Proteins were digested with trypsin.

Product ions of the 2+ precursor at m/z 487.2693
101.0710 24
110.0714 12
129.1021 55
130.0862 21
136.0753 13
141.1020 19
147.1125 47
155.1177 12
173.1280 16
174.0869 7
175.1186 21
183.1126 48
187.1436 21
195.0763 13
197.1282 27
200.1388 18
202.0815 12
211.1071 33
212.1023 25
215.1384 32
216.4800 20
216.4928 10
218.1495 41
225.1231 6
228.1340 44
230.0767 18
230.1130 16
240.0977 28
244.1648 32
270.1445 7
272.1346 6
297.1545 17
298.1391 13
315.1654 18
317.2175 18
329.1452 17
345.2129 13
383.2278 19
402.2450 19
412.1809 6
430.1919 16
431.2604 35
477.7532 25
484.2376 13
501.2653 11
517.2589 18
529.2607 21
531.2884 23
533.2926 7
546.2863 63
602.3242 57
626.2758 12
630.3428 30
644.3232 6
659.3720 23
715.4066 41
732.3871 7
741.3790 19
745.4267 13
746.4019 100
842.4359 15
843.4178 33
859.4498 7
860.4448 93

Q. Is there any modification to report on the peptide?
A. No, none to report.

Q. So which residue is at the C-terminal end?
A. Lysine, written K.

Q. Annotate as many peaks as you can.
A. 129.1021 -> y1-H2O+; 130.0862 -> y1-NH3+; 147.1125 -> y1+; 174.0869 -> NS-CO internal; 200.1388 -> a2+; 202.0815 -> NS internal; 211.1071 -> b2-NH3+; 218.1495 -> y2+; 228.1340 -> b2+; 230.0767 -> DN internal; 297.1545 -> b3-H2O+; 298.1391 -> b3-NH3+; 315.1654 -> b3+; 317.2175 -> y3+; 329.1452 -> DNV internal; 430.1919 -> NSID internal; 431.2604 -> y4+; 529.2607 -> y5-NH3+; 546.2863 -> y5+; 659.3720 -> y6+; 746.4019 -> y7+; 842.4359 -> y8-H2O+; 843.4178 -> y8-NH3+; 860.4448 -> y8+

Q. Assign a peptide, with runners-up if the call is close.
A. {"INSIDNVAK": "98%"}